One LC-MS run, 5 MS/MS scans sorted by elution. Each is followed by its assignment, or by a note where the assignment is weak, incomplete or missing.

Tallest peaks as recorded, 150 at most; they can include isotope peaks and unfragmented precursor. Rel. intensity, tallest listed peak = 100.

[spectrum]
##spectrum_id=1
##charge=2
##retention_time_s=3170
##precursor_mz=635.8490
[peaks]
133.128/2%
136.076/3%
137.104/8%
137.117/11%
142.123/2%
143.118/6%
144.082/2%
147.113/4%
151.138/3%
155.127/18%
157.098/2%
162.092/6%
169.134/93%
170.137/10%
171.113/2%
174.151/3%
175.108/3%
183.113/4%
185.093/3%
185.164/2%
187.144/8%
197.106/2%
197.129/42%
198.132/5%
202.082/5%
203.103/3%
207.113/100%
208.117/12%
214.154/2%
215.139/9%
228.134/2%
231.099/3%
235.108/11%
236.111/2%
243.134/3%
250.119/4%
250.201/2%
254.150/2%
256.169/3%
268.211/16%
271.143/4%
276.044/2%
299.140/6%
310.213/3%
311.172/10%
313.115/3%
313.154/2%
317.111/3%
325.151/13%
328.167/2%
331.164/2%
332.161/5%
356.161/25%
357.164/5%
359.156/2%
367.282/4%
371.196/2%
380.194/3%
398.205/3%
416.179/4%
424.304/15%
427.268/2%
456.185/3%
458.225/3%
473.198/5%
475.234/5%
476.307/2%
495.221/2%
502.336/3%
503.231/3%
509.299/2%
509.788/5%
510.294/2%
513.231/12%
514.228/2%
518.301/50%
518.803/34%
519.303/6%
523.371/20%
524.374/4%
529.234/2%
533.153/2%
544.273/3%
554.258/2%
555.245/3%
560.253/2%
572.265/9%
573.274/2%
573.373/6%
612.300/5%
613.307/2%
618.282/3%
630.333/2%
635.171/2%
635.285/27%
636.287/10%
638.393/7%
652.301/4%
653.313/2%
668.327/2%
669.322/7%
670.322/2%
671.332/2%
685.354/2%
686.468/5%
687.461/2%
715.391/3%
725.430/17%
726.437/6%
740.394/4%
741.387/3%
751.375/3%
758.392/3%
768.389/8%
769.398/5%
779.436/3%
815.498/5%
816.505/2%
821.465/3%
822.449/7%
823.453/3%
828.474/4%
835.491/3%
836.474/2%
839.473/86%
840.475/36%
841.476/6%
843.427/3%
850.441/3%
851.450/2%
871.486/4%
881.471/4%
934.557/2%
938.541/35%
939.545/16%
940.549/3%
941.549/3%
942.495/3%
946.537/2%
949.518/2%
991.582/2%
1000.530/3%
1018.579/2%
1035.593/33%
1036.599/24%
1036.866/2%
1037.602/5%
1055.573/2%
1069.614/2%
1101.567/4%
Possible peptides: {"(pyro)-QVNMELAK(gg)IK": "50%", "(pyro)-QVNMELAKIK(gg)": "40%"}
These differ only in where the modification sits.
Fragment matches (top candidate):
325.151,b3
573.373,y4
686.468,y5
815.498,y6
147.113,y1
183.113,a2
456.185,b4
502.336,y3
946.537,y7
816.505,y6 isotope

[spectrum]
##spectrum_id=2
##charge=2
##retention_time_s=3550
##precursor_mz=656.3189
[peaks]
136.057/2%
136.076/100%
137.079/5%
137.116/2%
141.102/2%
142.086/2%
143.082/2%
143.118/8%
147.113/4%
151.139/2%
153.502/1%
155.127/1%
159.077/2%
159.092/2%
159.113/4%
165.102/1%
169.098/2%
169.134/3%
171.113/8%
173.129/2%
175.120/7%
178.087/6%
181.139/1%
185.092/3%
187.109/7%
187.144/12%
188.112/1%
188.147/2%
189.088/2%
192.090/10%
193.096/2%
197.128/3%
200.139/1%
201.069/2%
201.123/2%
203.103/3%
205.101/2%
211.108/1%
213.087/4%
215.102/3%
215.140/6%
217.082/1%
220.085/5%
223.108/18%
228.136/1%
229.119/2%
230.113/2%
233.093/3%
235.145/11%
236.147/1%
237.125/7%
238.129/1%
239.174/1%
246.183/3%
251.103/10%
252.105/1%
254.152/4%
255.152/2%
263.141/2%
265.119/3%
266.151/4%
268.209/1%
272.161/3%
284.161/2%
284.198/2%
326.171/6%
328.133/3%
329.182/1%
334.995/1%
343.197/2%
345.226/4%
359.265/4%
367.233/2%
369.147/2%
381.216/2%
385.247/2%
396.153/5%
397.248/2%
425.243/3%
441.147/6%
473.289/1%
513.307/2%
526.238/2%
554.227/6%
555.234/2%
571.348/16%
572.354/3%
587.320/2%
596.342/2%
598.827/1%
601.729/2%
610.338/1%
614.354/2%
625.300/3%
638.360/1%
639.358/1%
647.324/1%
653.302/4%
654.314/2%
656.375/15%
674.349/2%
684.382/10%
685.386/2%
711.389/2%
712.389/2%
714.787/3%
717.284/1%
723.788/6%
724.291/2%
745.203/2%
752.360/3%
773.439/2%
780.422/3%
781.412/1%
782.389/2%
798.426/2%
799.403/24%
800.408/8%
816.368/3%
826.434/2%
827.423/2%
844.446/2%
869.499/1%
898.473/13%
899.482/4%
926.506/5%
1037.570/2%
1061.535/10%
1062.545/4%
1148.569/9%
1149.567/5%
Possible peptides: {"YSYVC[+125.0477]PDLVK": "90%"}
Fragment matches:
136.076,imm Y
799.403,y6
223.108,a2
571.348,y5
898.473,y7
235.145,int(YV-CO)
251.103,b2
1061.535,y8
1148.569,y9
800.408,y6 isotope
441.147,int(C[+125.0477]PD)
554.227,int(C[+125.0477]PDL)
326.171,int(PDL)
396.153,b3-H2O
1149.567,y9 isotope
137.079,imm Y isotope
359.265,y3
147.113,y1
899.482,y7 isotope
213.087,int(PD)
1062.545,y8 isotope
425.243,int(PDLV)
233.093,b2-H2O
572.354,y5 isotope
246.183,y2
185.092,int(PD-CO)
328.133,int(VC[+125.0477])
263.141,int(YV)
229.119,int(DL)
201.123,int(DL-CO)
555.234,int(C[+125.0477]PDL) isotope
236.147,int(YV-CO) isotope
252.105,b2 isotope

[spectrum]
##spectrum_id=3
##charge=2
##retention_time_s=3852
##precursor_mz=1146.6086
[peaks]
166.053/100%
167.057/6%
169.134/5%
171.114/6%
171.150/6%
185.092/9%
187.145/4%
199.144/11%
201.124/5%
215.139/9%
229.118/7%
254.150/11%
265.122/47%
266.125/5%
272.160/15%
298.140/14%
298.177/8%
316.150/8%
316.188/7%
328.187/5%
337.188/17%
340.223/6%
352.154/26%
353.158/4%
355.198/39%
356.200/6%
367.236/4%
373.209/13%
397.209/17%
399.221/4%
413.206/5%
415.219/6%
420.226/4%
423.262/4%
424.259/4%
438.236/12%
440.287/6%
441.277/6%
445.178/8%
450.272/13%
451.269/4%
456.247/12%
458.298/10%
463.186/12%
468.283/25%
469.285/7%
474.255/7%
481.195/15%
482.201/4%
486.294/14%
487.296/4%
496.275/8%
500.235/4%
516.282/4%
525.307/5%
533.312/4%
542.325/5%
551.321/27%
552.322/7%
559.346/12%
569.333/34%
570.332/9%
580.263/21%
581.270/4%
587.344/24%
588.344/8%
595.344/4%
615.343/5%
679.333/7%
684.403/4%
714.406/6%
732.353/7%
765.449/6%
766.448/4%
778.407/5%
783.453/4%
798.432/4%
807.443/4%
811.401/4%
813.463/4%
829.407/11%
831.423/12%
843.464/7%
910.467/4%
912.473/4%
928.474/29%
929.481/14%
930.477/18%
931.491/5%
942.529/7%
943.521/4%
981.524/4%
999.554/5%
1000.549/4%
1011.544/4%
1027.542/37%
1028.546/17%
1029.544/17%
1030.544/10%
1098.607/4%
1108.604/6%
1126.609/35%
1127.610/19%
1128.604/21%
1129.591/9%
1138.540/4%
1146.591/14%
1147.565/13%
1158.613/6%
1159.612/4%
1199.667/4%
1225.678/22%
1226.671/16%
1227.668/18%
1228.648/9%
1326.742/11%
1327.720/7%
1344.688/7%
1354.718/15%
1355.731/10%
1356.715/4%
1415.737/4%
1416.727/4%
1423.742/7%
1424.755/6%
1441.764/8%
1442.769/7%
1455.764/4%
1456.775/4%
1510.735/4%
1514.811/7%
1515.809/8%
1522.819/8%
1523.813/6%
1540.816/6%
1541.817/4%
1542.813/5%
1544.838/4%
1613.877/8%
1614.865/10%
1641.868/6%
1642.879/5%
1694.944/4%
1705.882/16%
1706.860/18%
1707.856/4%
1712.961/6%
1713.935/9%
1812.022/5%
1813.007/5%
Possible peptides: {"GLTTLTPVSESSK(gg)VVVVESVM(ox)": "99%"}
Fragment matches:
166.053,y1
265.122,y2
355.198,b4-H2O
569.333,b6-H2O
352.154,y3
468.283,b5-H2O
587.344,b6
580.263,y5
1705.882,y15
272.160,b3
481.195,y4
298.140,int(VSE-H2O)
486.294,b5
373.209,b4
559.346,a6
463.186,y4-H2O
199.144,int(VV)
254.150,b3-H2O
458.298,a5
215.139,int(LT)
570.332,b6-H2O isotope
316.150,int(VSE)
298.177,int(TPV)
588.344,b6 isotope
1613.877,b15
1515.809,b14 isotope
316.188,int(LTT)
469.285,b5-H2O isotope
679.333,y6
229.118,int(VE)
1514.811,b14
356.200,b4-H2O isotope
171.114,b2
1712.961,b16
714.406,y7-CH4SO
765.449,b8-H2O
415.219,int(VVES)
1641.868,y15-CH4SO
167.057,y1 isotope
171.150,int(VV-CO)
328.187,int(VVE)
1642.879,y15-CH4SO isotope
1812.022,b17
201.124,y2-CH4SO
266.125,y2 isotope
413.206,int(PVSE)
778.407,y7
981.524,b10-H2O
1415.737,b13
187.145,int(LT-CO)
487.296,b5 isotope
1694.944,b16-H2O
482.201,y4 isotope
783.453,b8
807.443,b15 2+
798.432,b15-H2O 2+
500.235,int(PVSES)
766.448,b8-H2O isotope
684.403,b7
516.282,int(SSK(gg)V)
353.158,y3 isotope
581.270,y5 isotope

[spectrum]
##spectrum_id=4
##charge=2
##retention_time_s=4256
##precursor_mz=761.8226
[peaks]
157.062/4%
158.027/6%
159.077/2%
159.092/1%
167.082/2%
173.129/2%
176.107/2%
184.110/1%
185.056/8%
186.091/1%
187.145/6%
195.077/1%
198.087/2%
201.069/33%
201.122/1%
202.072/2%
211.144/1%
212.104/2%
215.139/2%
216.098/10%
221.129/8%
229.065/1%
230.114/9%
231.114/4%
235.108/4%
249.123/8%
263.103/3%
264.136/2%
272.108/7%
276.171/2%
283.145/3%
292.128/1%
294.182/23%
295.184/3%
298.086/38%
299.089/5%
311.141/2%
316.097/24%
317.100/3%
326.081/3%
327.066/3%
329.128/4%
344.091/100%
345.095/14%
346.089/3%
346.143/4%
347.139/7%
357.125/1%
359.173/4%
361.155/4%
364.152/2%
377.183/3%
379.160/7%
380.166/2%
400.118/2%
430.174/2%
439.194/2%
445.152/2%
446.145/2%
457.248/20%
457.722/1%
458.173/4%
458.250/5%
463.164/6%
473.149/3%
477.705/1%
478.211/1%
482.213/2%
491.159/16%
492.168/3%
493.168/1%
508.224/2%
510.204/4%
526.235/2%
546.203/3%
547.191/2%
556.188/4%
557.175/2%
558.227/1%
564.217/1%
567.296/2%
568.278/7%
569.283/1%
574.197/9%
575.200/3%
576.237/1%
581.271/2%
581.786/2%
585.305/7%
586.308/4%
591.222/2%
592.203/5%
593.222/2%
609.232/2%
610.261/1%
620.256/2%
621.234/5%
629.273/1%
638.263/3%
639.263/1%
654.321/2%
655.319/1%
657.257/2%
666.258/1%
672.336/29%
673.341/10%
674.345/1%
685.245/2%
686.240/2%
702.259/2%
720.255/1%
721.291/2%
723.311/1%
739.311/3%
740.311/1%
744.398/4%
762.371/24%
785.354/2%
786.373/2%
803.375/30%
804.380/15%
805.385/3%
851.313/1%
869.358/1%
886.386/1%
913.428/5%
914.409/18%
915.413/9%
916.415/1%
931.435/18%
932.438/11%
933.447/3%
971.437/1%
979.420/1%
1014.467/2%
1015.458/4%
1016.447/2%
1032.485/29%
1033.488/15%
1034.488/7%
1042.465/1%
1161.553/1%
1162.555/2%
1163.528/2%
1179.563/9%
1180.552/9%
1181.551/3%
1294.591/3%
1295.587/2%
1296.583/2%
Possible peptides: {"C[+125.0477]DFTQMSQYFK": "90%"}
Fragment matches:
344.091,b2
201.069,a1
803.375,y6
1032.485,y8
672.336,y5
316.097,a2
294.182,y2
457.248,y3
914.409,y7-NH3
931.435,y7
491.159,b3
1033.488,y8 isotope
804.380,y6 isotope
345.095,b2 isotope
932.438,y7 isotope
216.098,int(SQ)
673.341,y5 isotope
1179.563,y9
574.197,b4-H2O
915.413,y7-NH3 isotope
230.114,int(TQ)
221.129,int(FT-CO)
249.123,int(FT)
568.278,y4-NH3
1034.488,y8 2nd isotope
347.139,int(QMS)
585.305,y4
379.160,int(SQY)
463.164,a3
458.250,y3 isotope
592.203,b4
913.428,y7-H2O
231.114,int(FT-H2O)
1015.458,y8-NH3
359.173,int(FTQ-H2O)
510.204,int(MSQY)
346.143,int(DFT-H2O)
329.128,int(QMS-H2O)
235.108,int(DF-CO)
586.308,y4 isotope
361.155,int(TQM)
933.447,y7 2nd isotope
805.385,y6 2nd isotope
377.183,int(FTQ)
295.184,y2 isotope
1294.591,y10
317.100,a2 isotope
283.145,int(YF-CO)
326.081,b2-H2O
263.103,int(DF)
575.200,b4-H2O isotope
473.149,b3-H2O
654.321,y5-H2O
202.072,a1 isotope
276.171,y2-H2O
212.104,int(TQ-H2O)
702.259,b5-H2O
1295.587,y10 isotope
581.271,y9-H2O 2+
1014.467,y8-H2O
264.136,int(QY-CO)
1162.555,y9-H2O isotope
508.224,int(FTQM)
380.166,int(SQY) isotope
364.152,int(DFT)
198.087,int(SQ-H2O)
311.141,int(YF)
1296.583,y10 2nd isotope
567.296,y4-H2O
916.415,y7-NH3 2nd isotope
851.313,b6
292.128,int(QY)
569.283,y4-NH3 isotope
1161.553,y9-H2O
674.345,y5 2nd isotope
655.319,y5-H2O isotope

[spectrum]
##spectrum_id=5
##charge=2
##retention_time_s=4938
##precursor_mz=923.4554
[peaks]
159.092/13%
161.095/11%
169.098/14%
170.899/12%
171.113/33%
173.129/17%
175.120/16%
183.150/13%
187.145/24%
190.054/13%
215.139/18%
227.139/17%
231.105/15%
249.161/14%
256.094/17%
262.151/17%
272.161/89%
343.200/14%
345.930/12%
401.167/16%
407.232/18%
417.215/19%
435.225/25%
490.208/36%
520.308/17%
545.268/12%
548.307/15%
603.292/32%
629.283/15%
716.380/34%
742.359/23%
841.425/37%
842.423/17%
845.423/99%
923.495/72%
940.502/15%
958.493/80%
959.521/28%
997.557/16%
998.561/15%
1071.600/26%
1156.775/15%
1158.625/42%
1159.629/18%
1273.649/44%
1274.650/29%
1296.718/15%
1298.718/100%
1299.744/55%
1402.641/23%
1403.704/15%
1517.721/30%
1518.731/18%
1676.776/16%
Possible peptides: {"GLGTDEDSLIEIIC[+125.0477]SR": "90%"}
Fragment matches:
845.423,y6
272.161,int(LGT)
958.493,y7
1273.649,y10
1158.625,y9
490.208,y3
716.380,y5
171.113,b2
603.292,y4
1517.721,y12
1274.650,y10 isotope
1071.600,y8
1159.629,y9 isotope
1518.731,y12 isotope
262.151,y2
175.120,y1
940.502,y7-H2O

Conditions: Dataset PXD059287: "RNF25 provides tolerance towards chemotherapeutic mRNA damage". Derived from Homo sapiens. The study asks how cells tolerate RNA damage caused by the chemotherapeutic nucleoside analogue azacytidine, and identifies RNF25 as a resistance factor and GCN1/GCN2 as mediators of the integrated stress response. Triple-SILAC-labelled HAP1 cells of different genotypes (control AAVS, RNF25, GCN1 or GCN2 knockout) were treated with cytidine or azacytidine for 4 hours. Labels were pooled, and ubiquitylome (diGly) and phosphoproteome enrichments were analysed. Sample details: strain: HAP1; material: cells; dose: 5 µM; time: 4 hours; extract: diGly (ubiquitin remnant) peptide enrichment. The proteins had been digested by trypsin. Measured on Q Exactive Plus (HCD).